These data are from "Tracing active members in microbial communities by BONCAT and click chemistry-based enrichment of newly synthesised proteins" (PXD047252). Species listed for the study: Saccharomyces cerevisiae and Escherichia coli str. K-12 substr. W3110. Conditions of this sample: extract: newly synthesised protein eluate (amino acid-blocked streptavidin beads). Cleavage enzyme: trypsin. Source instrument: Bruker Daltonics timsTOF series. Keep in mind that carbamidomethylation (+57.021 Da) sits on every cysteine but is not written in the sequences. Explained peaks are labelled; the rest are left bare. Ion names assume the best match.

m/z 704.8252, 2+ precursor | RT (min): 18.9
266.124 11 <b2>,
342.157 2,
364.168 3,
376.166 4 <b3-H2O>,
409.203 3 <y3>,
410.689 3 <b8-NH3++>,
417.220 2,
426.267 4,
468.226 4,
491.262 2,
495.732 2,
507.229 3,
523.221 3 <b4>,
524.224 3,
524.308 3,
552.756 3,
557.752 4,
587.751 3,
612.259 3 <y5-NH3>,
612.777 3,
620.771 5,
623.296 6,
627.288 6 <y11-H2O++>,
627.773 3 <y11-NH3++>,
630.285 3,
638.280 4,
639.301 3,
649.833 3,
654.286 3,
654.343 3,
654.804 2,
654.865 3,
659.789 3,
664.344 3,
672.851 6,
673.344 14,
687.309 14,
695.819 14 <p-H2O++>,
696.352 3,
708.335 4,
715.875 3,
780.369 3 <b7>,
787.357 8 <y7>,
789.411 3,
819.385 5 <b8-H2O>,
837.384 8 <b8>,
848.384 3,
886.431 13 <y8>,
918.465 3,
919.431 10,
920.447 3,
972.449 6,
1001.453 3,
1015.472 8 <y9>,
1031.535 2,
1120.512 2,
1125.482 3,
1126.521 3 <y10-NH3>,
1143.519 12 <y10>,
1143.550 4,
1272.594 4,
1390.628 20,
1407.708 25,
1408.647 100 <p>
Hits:
#1 HQQEVGTGYFDK (99%)
Modifications: none
Error: -4.3 ppm
Explained intensity: 49%
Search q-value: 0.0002
Taxon: Escherichia coli
Specificity: one end was not made by the enzyme
Stretches of unproven order: H1-Q2, G6-T7, F10-K12